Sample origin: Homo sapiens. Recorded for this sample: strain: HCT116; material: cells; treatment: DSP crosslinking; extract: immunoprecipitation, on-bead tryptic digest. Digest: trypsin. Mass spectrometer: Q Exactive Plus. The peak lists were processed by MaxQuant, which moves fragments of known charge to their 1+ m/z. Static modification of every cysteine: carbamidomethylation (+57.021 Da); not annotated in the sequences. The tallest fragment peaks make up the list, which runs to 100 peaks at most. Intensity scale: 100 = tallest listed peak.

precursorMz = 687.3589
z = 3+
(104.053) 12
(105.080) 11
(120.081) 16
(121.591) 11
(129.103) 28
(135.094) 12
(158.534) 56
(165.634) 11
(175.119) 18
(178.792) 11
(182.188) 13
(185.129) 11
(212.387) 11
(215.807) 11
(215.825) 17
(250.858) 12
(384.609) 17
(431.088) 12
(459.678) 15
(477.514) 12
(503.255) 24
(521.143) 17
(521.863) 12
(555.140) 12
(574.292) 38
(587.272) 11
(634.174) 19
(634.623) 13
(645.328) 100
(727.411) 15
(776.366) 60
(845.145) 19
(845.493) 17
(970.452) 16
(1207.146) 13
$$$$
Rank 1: ALLVTNTLGCGALMAAGDGVR
Conf.: 0.90
Assignments: {"104.05": "immonium M", "175.12": "y(1)", "185.13": "b(2)", "503.26": "y(5)", "574.29": "y(6)", "645.33": "y(7)", "776.37": "y(8)"}